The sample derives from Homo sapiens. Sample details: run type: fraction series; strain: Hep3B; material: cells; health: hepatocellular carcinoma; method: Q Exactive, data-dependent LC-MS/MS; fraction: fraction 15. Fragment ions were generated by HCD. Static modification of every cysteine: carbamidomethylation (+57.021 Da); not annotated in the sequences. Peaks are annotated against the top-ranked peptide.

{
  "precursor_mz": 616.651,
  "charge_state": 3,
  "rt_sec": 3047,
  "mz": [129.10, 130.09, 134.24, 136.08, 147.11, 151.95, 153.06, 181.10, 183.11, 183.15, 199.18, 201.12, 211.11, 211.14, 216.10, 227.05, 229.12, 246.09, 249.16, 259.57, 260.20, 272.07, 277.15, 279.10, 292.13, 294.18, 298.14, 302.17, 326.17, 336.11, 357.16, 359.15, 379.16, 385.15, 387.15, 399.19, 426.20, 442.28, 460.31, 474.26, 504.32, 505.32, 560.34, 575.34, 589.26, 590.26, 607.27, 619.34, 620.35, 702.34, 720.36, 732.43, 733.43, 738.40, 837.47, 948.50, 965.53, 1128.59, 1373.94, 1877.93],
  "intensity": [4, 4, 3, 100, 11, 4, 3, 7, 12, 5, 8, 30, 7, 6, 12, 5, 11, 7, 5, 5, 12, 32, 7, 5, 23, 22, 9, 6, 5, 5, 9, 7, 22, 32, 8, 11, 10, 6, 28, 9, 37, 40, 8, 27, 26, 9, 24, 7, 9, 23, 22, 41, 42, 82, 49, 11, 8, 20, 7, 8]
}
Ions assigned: y1+ +K = 147.11, y2+ +L = 260.20, y4+ +SI = 460.31, y5+ +D = 575.34, y6+ +Y = 738.40, y7+ +V = 837.47, y8+ +Q = 965.53, y9+ +Y = 1128.59, b2+ +EV = 229.12, b5+ +SQY = 607.27, b6+ +I = 720.36, y1-H2O+ = 129.10, y1-NH3+ = 130.09, y8-NH3+ = 948.50, y8-H2O++ = 474.26, b2-H2O+ = 211.11, b3-H2O+ = 298.14, b4-H2O+ = 426.20, b5-H2O+ = 589.26, b6-H2O+ = 702.34, a2+ = 201.12, internal SQ = 216.10, internal YI-CO = 249.16, internal YI = 277.15, internal YD = 279.10, internal QY = 292.13, internal SQY = 379.16, imm(Y) = 136.08
Top hit: EVSQYIYQVYDSILK
Certainty: confident
Modifications: none
Chemical formula: C86H130N18O27
Monoisotopic mass: 1846.9353 Da
Matched intensity: 59%
Bonds covered: 10 of 14
Protein match: AP-2 complex subunit beta (AP2B1, P63010)
Protein positions: 922-936
Organism: Homo sapiens
Precursor neutral mass: 1846.931 Da
Residues the ladder does not order: E1-V2, S3-Y5, S12-I13